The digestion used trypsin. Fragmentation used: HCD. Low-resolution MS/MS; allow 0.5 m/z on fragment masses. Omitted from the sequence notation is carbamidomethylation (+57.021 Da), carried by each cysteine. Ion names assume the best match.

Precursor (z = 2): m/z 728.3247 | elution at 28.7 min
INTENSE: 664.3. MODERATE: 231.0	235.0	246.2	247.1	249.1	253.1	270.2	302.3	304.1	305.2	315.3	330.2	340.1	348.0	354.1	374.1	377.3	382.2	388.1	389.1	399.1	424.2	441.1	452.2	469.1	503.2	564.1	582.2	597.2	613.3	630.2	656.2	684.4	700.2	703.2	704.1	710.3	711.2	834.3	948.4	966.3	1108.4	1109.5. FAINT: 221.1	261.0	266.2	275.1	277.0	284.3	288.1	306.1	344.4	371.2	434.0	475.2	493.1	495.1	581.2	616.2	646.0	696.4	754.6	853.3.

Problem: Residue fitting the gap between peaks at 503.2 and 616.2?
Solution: Difference 113.0, in line with leucine or isoleucine (L/I) (residue mass 113.1).

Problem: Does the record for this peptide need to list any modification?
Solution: Yes. Mods: oxidation on M1.

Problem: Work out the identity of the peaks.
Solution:
ion	m/z
a2+	221.1
b2-H2O+	231.0
y2+	246.2
b2+	249.1
b3+	348.0
y4+	374.1
y5+	503.2
y6+	616.2
y7+	703.2
y7+ iso1	704.1
y8+	834.3
y9+	948.4
y10+	1108.4
y10+ iso1	1109.5

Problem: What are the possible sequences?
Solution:
1) M[Oxidation]TVCNMSIEAGAR	high, 99%

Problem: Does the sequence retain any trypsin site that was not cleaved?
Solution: No missed cleavages.

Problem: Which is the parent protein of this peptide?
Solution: 3-isopropylmalate dehydratase large subunit (leuC, P80858), residues 217 to 229.